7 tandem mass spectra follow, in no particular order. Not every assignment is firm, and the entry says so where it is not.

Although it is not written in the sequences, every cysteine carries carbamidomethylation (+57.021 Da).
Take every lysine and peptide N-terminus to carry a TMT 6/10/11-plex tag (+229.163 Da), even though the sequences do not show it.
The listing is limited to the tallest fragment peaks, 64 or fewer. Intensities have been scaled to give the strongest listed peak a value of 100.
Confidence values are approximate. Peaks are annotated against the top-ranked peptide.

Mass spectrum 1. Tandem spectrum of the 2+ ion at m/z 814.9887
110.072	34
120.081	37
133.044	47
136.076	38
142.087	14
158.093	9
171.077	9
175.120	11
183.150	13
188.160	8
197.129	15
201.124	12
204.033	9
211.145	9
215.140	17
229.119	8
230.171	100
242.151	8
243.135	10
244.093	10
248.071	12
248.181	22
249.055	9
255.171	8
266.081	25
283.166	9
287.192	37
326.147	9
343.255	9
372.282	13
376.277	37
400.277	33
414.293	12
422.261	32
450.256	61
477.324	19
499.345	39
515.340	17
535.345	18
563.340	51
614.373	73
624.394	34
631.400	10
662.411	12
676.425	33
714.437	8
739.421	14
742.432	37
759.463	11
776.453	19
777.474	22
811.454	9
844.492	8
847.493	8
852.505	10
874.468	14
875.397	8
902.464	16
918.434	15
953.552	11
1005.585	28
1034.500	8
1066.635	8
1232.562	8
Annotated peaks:
- 376.277: y1 +K
- 477.324: y2 +T
- 624.394: y3 +F
- 739.421: y4 +N(deam)
- 852.505: y5 +L
- 953.552: y6 +T
- 1066.635: y7 +L
- 287.192: b1 +G
- 450.256: b2 +Y
- 563.340: b3 +L
- 676.425: b4 +L
- 777.474: b5 +T
- 1005.585: b7 +LN(deam)
- 759.463: b5-H2O
- 422.261: a2
- 535.345: a3
- 120.081: imm. F
- 136.076: imm. Y
- 230.171: tag ion
Peptide call: GYLLTLN(deam)FTK (99%)

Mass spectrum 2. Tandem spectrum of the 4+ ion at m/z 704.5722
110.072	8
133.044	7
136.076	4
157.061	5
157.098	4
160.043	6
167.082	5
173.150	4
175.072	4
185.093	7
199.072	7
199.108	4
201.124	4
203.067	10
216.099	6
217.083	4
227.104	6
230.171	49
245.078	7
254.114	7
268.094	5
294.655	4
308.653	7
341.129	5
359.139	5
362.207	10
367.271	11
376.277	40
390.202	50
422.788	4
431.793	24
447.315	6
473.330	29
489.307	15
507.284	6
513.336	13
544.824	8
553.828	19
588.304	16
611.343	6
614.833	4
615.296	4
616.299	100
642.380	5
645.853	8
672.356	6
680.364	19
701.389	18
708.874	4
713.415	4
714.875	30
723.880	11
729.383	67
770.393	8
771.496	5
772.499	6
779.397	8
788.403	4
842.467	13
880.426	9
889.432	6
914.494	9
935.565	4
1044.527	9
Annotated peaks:
- 376.277: y1 +K
- 367.271: y2++ +K
- 431.793: y3++ +E
- 489.307: y4++ +D
- 553.828: y5++ +E
- 611.343: y6++ +D
- 390.202: b1 +C
- 616.299: b3 +PE
- 729.383: b4 +I
- 842.467: b5 +L
- 1044.527: b7 +SD
- 422.788: y3-H2O++
- 544.824: y5-H2O++
- 645.853: y7-H3PO4++
- 362.207: a1
- 588.304: a3
- 701.389: a4
- 175.072: internal SD-CO
- 199.072: internal ES-H2O
- 199.108: internal PE-CO
- 201.124: internal LS
- 203.067: internal SD
- 217.083: internal ES
- 227.104: internal PE
- 245.078: internal DE
- 133.044: imm. C(cam)
- 230.171: tag ion
Peptide call: CPEILSDESS(ph)S(ph)DEDEKK (45%); alternatively CPEILSDES(ph)SS(ph)DEDEKK (35%); alternatively CPEILSDES(ph)S(ph)SDEDEKK (10%)
Too few site-determining ions to place the modification firmly.

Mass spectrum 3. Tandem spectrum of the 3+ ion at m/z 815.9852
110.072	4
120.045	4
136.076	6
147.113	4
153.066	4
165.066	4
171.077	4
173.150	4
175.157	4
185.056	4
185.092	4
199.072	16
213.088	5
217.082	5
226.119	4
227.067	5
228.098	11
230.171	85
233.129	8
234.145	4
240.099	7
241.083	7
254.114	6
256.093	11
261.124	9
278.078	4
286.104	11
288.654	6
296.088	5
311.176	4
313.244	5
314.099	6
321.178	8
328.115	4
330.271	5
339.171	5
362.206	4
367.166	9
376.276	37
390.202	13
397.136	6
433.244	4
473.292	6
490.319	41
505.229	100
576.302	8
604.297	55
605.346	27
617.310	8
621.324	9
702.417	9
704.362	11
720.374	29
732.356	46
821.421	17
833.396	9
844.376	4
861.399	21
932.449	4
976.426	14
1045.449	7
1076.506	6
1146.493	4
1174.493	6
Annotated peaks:
- 376.276: y1 +K
- 490.319: y2 +N
- 605.346: y3 +D
- 720.374: y4 +D
- 821.421: y5 +T
- 1174.493: y8 +GS(ph)E
- 390.202: b1 +C
- 505.229: b2 +D
- 604.297: b3 +V
- 732.356: b4 +Q
- 861.399: b5 +E
- 976.426: b6 +D
- 473.292: y2-NH3
- 932.449: y6-H2O
- 1076.506: y8-H3PO4
- 844.376: b5-NH3
- 1045.449: b7-H3PO4
- 362.206: a1
- 576.302: a3
- 704.362: a4
- 833.396: a5
- 199.072: internal TD-H2O
- 217.082: internal TD
- 230.171: tag ion
Peptide call: CDVQEDS(ph)EGS(ph)ETDDNK (98%)

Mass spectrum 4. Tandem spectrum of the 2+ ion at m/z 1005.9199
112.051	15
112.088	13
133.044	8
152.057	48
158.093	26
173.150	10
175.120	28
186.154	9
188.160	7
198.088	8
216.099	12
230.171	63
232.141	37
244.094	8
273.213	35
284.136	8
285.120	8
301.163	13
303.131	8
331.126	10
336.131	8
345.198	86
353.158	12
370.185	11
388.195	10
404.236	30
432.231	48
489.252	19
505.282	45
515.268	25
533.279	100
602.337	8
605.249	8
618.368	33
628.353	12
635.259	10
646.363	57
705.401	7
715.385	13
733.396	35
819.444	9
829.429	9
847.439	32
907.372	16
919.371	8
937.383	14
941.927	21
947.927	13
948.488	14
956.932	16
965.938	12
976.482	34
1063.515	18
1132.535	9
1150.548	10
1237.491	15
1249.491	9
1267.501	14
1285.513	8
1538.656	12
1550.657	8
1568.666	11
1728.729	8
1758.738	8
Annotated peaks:
- 175.120: y1 +R
- 232.141: y2 +G
- 345.198: b1 +D
- 432.231: b2 +S
- 533.279: b3 +T
- 646.363: b4 +I
- 733.396: b5 +S
- 847.439: b6 +N
- 976.482: b7 +E
- 1063.515: b8 +S
- 1150.548: b9 +S
- 158.093: y1-NH3
- 301.163: y3-H3PO4
- 388.195: y4-H3PO4
- 635.259: y6-H3PO4
- 937.383: y9-H3PO4
- 1267.501: y12-H3PO4
- 1568.666: y15-H3PO4
- 515.268: b3-H2O
- 628.353: b4-H2O
- 715.385: b5-H2O
- 829.429: b6-H2O
- 1132.535: b9-H2O
- 404.236: a2
- 505.282: a3
- 618.368: a4
- 705.401: a5
- 819.444: a6
- 948.488: a7
- 956.932: prec-H3PO4++
- 198.088: internal SQ-H2O
- 216.099: internal SQ
- 244.094: internal NE
- 285.120: internal SSQ-H2O
- 303.131: internal SSQ
- 331.126: internal SNE
- 112.088: imm. R-NH3
- 133.044: imm. C(cam)
- 230.171: tag ion
Peptide call: DSTISNESSQSCSS(ph)GR (95%)

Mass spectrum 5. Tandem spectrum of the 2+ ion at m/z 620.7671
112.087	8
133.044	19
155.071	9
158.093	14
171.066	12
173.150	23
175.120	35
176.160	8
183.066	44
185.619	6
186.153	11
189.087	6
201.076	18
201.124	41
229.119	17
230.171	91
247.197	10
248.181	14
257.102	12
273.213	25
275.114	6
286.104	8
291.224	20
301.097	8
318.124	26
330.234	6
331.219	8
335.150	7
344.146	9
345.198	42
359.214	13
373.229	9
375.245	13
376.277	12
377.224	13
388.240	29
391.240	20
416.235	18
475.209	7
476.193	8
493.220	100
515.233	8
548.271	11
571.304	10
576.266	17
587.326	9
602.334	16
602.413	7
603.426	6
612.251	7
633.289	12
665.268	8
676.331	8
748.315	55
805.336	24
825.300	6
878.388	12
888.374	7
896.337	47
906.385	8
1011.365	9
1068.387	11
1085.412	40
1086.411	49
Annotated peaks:
- 175.120: y1 +R
- 335.150: y2 +C
- 493.220: y4 +GT
- 665.268: y6 +GN(deam)
- 825.300: y7 +C
- 896.337: y8 +A
- 345.198: b1 +D
- 416.235: b2 +A
- 576.266: b3 +C
- 633.289: b4 +G
- 748.315: b5 +N(deam)
- 805.336: b6 +G
- 906.385: b7 +T
- 158.093: y1-NH3
- 318.124: y2-NH3
- 475.209: y4-H2O
- 476.193: y4-NH3
- 888.374: b7-H2O
- 388.240: a2
- 548.271: a3
- 878.388: a7
- 612.251: prec-NH3++
- 112.087: imm. R-NH3
- 133.044: imm. C(cam)
- 230.171: tag ion
Peptide call: DACGN(deam)GTCR (99%)

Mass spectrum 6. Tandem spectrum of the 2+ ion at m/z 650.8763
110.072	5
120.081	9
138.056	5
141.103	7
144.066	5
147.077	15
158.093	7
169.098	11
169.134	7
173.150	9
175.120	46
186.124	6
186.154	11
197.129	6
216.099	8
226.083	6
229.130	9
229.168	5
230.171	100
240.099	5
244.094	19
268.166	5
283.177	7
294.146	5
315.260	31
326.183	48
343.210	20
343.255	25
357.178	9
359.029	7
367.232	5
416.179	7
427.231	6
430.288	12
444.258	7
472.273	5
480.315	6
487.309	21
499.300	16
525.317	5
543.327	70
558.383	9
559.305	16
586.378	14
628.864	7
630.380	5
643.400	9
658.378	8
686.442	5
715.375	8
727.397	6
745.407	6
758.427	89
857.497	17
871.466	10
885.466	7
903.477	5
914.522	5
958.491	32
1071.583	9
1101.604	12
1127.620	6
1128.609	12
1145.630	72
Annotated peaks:
- 175.120: y1 +R
- 343.210: y3 +PA
- 444.258: y4 +T
- 543.327: y5 +V
- 715.375: y7 +GN(deam)
- 871.466: y9 +GV
- 958.491: y10 +S
- 343.255: b1 +I
- 430.288: b2 +S
- 487.309: b3 +G
- 586.378: b4 +V
- 643.400: b5 +G
- 758.427: b6 +N(deam)
- 857.497: b7 +V
- 158.093: y1-NH3
- 229.130: y2-NH3
- 326.183: y3-NH3
- 427.231: y4-NH3
- 525.317: y5-H2O
- 315.260: a1
- 558.383: a4
- 141.103: internal PA-CO
- 169.098: internal PA
- 230.171: tag ion
Peptide call: ISGVGN(deam)VTPAR (99%)

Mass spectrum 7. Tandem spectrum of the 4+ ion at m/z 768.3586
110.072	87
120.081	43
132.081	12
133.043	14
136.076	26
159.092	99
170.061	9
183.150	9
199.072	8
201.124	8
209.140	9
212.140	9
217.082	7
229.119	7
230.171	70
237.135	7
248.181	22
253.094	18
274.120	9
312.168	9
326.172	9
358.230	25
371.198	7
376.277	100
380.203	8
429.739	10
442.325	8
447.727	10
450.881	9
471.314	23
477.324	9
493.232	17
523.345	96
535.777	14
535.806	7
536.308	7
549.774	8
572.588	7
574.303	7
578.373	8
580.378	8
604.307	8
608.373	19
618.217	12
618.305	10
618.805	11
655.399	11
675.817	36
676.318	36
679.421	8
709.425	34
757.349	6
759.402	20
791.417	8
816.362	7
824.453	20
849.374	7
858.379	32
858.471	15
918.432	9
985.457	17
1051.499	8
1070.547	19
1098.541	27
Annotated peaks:
- 376.277: y1 +K
- 523.345: y2 +F
- 709.425: y3 +W
- 824.453: y4 +D
- 358.230: b1 +Q
- 471.314: b2 +L
- 608.373: b3 +H
- 985.457: b6 +CCG
- 493.232: b6++
- 1098.541: b7 +I
- 549.774: b7++
- 618.305: b8++ +H
- 675.817: b9++ +N(deam)
- 450.881: b9+++
- 757.349: b10++ +Y
- 858.379: b12++ +SD
- 572.588: b12+++
- 849.374: b12-H2O++
- 580.378: a3
- 1070.547: a7
- 199.072: internal TD-H2O
- 217.082: internal TD
- 253.094: internal HN(deam)
- 110.072: imm. H
- 120.081: imm. F
- 133.043: imm. C(cam)
- 136.076: imm. Y
- 159.092: imm. W
- 230.171: tag ion
- 618.805: b8++ 13C
- 676.318: b9++ 13C
Peptide call: QLHCCGIHN(deam)YSDWENTDWFK picked at isotope +1 (90%)

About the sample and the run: organism=Mus musculus. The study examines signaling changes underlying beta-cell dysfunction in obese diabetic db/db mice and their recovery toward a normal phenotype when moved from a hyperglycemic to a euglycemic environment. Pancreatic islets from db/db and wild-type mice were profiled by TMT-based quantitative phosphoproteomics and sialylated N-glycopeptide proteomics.